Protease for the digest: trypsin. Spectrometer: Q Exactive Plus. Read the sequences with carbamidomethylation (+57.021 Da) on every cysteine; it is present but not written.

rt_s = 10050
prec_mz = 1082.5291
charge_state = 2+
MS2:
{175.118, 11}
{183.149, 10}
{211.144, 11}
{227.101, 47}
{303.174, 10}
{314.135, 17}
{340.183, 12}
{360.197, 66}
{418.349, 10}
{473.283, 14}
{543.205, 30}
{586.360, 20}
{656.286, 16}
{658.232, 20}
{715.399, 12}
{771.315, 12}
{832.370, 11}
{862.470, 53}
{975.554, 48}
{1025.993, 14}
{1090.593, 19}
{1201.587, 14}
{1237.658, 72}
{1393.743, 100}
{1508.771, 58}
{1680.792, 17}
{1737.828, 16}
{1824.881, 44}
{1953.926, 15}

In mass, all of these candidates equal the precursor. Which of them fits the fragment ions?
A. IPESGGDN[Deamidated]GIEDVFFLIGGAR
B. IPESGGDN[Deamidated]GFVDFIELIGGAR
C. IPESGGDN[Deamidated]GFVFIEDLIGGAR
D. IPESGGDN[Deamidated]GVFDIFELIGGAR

IPESGGDN[Deamidated]GVFDIFELIGGAR, choice D. For the b and y ions, the match counts are 16 for A, 19 for B, 17 for C and 21 for D.

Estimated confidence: 99%
Peak annotations: [(1393.743, "y13"), (1237.658, "y11"), (360.197, "y4"), (1508.771, "y14"), (862.470, "y8"), (975.554, "y9"), (227.101, "int. PE"), (1824.881, "y18"), (543.205, "int. PESGGD"), (586.360, "y6"), (1090.593, "y10"), (1680.792, "y16"), (314.135, "int. PES"), (1737.828, "y17"), (656.286, "b7"), (1953.926, "y19"), (1025.993, "y20++"), (473.283, "y5"), (715.399, "y7"), (771.315, "b8"), (340.183, "b3"), (175.118, "y1"), (211.144, "b2"), (303.174, "y3"), (183.149, "a2")]